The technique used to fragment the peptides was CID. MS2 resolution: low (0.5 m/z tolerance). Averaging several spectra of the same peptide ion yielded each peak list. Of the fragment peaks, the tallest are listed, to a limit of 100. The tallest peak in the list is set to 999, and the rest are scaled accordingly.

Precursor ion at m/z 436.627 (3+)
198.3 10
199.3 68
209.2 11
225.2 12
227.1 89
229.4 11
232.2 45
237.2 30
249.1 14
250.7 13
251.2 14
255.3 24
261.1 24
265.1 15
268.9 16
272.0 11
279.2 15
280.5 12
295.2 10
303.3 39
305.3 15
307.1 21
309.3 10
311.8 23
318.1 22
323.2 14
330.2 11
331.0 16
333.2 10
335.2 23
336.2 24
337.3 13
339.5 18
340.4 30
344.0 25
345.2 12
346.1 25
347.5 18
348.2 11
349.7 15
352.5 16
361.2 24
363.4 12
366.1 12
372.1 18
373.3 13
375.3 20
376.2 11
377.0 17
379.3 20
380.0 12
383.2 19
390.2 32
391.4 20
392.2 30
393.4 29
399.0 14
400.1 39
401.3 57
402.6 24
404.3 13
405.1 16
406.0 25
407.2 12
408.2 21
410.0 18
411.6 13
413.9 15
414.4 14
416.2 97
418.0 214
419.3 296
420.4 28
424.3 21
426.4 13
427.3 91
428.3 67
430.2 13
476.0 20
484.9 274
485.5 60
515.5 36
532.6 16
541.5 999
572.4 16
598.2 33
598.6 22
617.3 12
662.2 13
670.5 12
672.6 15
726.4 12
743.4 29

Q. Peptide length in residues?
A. 13 residues long.

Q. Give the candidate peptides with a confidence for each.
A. LIIILVGIPATGK
Conf.: 90%

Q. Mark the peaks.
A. {"b2": 227.1, "b3": 340.4, "y9-H2O²⁺": 419.3, "y10²⁺": 484.9, "y11²⁺": 541.5}